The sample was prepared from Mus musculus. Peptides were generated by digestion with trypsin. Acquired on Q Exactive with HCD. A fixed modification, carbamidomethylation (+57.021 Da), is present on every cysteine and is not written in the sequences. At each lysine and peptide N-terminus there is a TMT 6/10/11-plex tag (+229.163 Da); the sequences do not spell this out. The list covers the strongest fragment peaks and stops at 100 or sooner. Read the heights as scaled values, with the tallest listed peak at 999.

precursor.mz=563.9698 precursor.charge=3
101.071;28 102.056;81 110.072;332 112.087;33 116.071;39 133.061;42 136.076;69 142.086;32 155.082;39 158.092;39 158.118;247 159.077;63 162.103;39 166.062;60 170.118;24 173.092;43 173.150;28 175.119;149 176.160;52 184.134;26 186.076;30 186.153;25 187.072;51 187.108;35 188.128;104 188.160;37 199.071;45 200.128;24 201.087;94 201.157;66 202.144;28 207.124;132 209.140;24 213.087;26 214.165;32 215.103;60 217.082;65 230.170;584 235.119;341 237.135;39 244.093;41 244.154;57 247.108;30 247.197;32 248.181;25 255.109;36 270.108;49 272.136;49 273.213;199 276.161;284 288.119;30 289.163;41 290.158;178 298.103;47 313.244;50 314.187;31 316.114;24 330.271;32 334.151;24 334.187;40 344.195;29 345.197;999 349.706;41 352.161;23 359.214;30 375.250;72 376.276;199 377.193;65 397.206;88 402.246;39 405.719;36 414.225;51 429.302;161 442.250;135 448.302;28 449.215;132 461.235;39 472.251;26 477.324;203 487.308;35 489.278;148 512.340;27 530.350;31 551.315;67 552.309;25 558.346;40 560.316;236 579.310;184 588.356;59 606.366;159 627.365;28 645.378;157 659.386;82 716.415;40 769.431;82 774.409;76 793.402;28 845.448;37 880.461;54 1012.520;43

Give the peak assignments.
b1 (345.197), intact tag (230.170), immonium H (110.072), y2 (477.324), y1 (376.276), b3 (579.310), b3++ (290.158), y3 (606.366), b2 (442.250), internal PHVD (449.215), b5++ (397.206), y4 (769.431), immonium E (102.056), immonium Y (136.076), a3 (551.315), y3-H2O (588.356), y5-NH3 (880.461), y6 (1012.520), internal PHV (334.187), b6++ (461.235), precursor++ (845.448), b5 (793.402), immonium Q (101.071), internal HVD (352.161)

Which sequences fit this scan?
DPHVDQYETK, 99%

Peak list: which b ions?
b1, b2, b3, b5 and b6.